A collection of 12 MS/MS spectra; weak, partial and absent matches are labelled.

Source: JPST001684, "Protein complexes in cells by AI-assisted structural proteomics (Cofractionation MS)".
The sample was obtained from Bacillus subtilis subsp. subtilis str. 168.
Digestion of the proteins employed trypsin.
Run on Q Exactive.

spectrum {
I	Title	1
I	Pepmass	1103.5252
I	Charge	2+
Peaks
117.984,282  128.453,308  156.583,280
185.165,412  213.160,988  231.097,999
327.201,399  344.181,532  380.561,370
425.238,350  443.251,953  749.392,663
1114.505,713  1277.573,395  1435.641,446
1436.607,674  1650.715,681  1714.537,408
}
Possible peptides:
  LVTEINTGTYCFDNEALFR, probable, 90%
Fragment annotation: 749.39 (y6), 1114.51 (y9), 1277.57 (y10), 1435.64 (y12), 1650.72 (y14), 213.16 (b2), 443.25 (b4), 425.24 (b4-H2O), 185.17 (a2), 231.10 (TE internal), 344.18 (TEI internal)

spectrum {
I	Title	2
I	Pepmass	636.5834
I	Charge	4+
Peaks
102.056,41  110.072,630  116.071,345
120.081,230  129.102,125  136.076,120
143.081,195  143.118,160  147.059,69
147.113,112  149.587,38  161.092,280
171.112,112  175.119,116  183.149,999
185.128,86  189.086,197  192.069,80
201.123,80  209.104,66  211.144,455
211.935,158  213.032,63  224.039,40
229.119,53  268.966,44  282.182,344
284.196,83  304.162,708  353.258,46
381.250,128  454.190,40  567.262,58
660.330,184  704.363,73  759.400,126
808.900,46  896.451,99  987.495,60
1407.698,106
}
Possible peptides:
  STPLAVLC[+71.0371]AAHPDISVHVQIDER with an M+1 precursor, probable, 90%
Fragment annotation: 175.12 (y1), 304.16 (y2), 660.33 (y5), 759.40 (y6), 896.45 (y7), 704.36 (y12++), 987.50 (y17++), 189.09 (b2), 161.09 (a2), 282.18 (PLA internal), 284.20 (LAV internal), 381.25 (PLAV internal), 102.06 (Imm-E), 110.07 (Imm-H)

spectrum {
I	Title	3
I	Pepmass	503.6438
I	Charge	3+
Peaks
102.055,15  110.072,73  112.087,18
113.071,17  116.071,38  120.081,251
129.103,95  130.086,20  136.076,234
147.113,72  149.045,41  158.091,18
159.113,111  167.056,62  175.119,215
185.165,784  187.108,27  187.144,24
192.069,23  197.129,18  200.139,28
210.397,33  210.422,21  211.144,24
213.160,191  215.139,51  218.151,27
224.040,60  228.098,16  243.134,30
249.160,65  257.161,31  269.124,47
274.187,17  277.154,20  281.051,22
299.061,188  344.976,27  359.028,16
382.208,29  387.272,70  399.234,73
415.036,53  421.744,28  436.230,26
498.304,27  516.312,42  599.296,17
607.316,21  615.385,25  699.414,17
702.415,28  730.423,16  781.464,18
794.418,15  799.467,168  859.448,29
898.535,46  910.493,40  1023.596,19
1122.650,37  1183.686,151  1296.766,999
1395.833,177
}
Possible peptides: unknown

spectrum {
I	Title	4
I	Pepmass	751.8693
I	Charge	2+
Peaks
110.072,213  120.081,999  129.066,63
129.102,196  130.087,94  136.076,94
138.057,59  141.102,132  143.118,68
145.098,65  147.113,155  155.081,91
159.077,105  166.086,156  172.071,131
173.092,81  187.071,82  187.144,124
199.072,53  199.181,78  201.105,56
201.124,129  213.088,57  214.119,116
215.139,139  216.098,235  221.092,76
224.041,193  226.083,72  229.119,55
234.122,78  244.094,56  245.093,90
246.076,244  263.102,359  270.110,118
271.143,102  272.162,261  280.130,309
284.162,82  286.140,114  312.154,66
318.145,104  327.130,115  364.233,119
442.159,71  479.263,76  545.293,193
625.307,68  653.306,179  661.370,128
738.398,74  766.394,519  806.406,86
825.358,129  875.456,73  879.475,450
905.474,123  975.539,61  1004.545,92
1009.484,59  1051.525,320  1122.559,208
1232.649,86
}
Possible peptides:
  LIHDC[+71.0371]LLGDATNF, probable, 90%
Fragment annotation: 166.09 (y1), 280.13 (y2), 364.23 (b3), 479.26 (b4), 653.31 (b5), 766.39 (b6), 879.48 (b7), 1051.53 (b9), 1122.56 (b10), 263.10 (y2-NH3), 199.18 (a2), 738.40 (a6), 145.10 (AT-CO internal), 155.08 (AT-H2O internal), 159.08 (DA-CO internal), 173.09 (AT internal), 187.07 (DA internal), 216.10 (TN internal), 244.09 (GDA internal), 286.14 (LGD internal), 110.07 (Imm-H), 120.08 (Imm-F)

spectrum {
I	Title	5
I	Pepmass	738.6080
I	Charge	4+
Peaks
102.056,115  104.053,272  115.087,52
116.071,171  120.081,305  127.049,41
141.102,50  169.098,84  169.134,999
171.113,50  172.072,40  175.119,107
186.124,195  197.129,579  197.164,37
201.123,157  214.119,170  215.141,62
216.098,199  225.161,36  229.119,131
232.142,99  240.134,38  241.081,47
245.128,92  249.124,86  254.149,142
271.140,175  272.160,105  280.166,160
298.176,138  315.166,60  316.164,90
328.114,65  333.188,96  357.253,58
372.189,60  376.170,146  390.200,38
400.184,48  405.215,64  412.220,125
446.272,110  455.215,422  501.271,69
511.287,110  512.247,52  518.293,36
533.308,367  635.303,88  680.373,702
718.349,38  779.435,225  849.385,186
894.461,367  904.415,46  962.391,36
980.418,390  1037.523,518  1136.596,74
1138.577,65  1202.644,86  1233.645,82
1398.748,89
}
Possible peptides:
  VLQN(deam)GWFRTGDSGYVDEDGFIFITGR with an M+1 precursor, unlikely, 35%
  VLQNGWFRTGDSGYVDEDGFIFITGR with an M+2 precursor, unlikely, 25%
Either deamidation, or the instrument picked a heavier isotope.
Fragment annotation (best match): 175.12 (y1), 232.14 (y2), 333.19 (y3), 446.27 (y4), 635.30 (y11++), 316.16 (y3-NH3), 102.06 (Imm-E), 120.08 (Imm-F)

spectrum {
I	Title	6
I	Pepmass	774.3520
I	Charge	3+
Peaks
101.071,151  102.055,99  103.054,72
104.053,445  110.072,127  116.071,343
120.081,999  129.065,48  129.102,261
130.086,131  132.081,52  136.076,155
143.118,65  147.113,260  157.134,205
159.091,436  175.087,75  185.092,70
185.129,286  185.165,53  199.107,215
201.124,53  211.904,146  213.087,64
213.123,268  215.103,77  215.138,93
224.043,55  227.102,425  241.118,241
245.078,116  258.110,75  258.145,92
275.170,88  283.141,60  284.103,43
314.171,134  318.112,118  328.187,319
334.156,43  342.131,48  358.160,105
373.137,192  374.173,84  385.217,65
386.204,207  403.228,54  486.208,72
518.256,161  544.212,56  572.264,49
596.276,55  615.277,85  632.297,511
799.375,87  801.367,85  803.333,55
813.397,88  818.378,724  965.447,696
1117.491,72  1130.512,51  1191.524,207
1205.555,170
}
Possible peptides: no confident match

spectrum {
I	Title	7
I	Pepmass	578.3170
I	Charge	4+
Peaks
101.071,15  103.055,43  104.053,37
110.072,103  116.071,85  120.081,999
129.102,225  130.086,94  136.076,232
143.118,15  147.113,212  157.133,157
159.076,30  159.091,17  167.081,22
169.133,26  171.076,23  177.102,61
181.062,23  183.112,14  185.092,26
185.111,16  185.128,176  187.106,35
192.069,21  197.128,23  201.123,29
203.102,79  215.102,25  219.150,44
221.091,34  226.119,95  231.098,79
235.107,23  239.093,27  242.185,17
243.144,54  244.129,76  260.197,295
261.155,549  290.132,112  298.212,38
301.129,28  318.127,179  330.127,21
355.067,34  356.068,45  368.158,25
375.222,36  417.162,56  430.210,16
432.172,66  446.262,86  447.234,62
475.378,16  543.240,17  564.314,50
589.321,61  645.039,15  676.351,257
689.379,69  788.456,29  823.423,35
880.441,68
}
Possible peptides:
  IALEHGVRPVVGTTGFSE(me)ADLK, probable, 90%
Fragment annotation: 147.11 (y1), 260.20 (y2), 375.22 (y3), 446.26 (y4), 589.32 (y5), 676.35 (y6), 823.42 (y7), 880.44 (y8), 185.13 (b2), 298.21 (b3), 564.31 (b5), 129.10 (y1-H2O), 130.09 (y1-NH3), 242.19 (y2-H2O), 157.13 (a2), 159.08 (GT internal), 169.13 (PV-CO internal), 185.09 (TT-H2O internal), 187.11 (E(me)A-CO internal), 197.13 (PV internal), 203.10 (TT internal), 215.10 (E(me)A internal), 231.10 (SE(me) internal), 235.11 (FS internal), 330.13 (E(me)AD internal), 417.16 (SE(me)AD internal), 110.07 (Imm-H), 120.08 (Imm-F)

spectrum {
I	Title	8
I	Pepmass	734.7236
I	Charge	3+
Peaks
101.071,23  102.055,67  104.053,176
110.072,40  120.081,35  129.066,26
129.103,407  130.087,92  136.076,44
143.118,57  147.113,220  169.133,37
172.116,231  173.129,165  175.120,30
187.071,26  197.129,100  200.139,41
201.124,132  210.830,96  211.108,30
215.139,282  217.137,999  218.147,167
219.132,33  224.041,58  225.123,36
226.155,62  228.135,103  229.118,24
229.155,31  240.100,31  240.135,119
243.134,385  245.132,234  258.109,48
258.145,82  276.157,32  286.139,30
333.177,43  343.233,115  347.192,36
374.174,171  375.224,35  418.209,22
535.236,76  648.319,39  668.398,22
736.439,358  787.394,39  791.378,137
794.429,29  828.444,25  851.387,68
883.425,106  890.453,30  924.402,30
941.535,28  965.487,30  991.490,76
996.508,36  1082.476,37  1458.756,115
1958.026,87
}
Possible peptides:
  MIEIEKPKIETVE(me)ISDDAK, probable, 90%
Fragment annotation: 147.11 (y1), 218.15 (y2), 333.18 (y3), 535.24 (y5), 648.32 (y6), 791.38 (y7), 890.45 (y8), 991.49 (y9), 1458.76 (y13), 1958.03 (y17), 245.13 (b2), 374.17 (b3), 129.10 (y1-H2O), 130.09 (y1-NH3), 200.14 (y2-H2O), 201.12 (y2-NH3), 217.14 (a2), 187.07 (DA internal), 215.14 (IE-CO internal), 225.12 (IE-H2O internal), 226.16 (KP internal), 240.14 (EK-H2O internal), 243.13 (IE internal), 258.15 (EK internal), 668.40 (PKIETV internal), 102.06 (Imm-E), 104.05 (Imm-M)

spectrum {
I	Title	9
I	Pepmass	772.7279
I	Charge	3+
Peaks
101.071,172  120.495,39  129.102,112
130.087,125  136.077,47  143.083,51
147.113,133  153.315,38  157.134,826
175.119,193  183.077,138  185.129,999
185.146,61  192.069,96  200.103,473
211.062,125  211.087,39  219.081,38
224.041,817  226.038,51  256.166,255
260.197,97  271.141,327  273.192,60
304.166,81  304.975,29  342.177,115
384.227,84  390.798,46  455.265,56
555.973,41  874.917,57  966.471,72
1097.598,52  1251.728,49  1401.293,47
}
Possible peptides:
  LAAQAIENDDMERKNENLIK with an M+1 precursor, probable, 90%
Fragment annotation: 147.11 (y1), 260.20 (y2), 966.47 (y16++), 185.13 (b2), 256.17 (b3), 384.23 (b4), 455.27 (b5), 129.10 (y1-H2O), 130.09 (y1-NH3), 157.13 (a2), 143.08 (AA internal), 200.10 (AQ internal), 271.14 (AAQ internal), 342.18 (AAQA internal), 101.07 (Imm-Q)

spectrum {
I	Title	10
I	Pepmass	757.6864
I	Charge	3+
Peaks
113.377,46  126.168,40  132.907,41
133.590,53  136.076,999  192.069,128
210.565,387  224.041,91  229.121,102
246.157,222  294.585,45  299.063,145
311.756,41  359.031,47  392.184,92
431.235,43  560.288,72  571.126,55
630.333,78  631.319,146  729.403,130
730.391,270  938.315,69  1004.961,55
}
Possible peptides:
  IDYLTADEEDNYVVAQ(deam)ANAR, possible, 45%
  IDYLTADEEDNYVVAQAN(deam)AR, possible, 40%
Same sequence; the site is what is uncertain.
Fragment annotation (best match): 246.16 (y2), 431.24 (y4), 560.29 (y5), 631.32 (y6), 730.39 (y7), 229.12 (b2), 392.18 (b3), 136.08 (Imm-Y)

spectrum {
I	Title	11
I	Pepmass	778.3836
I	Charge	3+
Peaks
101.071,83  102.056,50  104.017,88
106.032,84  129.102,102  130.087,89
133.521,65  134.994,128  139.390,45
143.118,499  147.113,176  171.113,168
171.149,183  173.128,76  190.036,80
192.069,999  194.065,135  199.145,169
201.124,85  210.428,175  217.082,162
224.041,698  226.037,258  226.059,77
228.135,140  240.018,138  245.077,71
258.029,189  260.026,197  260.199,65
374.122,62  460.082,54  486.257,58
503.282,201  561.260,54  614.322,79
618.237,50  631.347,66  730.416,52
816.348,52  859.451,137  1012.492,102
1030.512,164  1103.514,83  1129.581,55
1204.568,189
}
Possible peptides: no confident match

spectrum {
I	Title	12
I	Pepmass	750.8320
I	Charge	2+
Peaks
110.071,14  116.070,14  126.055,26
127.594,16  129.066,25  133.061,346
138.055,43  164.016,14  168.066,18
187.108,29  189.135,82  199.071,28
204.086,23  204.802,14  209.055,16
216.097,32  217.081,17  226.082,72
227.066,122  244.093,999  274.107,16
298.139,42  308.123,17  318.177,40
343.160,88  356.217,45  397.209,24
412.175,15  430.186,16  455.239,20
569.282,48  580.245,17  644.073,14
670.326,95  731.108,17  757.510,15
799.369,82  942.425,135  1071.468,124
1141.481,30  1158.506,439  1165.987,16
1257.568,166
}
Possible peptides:
  DQVSEE(me)ETNHER(me), likely, 75%
  DQVSEE(me)ETNHE(me)R, unlikely, 15%
Same sequence; the site is what is uncertain.
Fragment annotation (best match): 189.14 (y1), 318.18 (y2), 455.24 (y3), 569.28 (y4), 670.33 (y5), 799.37 (y6), 942.43 (y7), 1071.47 (y8), 1158.51 (y9), 1257.57 (y10), 244.09 (b2), 343.16 (b3), 1141.48 (y9-NH3), 226.08 (b2-H2O), 227.07 (b2-NH3), 216.10 (a2), 187.11 (VS internal), 199.07 (SE-H2O internal), 217.08 (SE internal), 110.07 (Imm-H)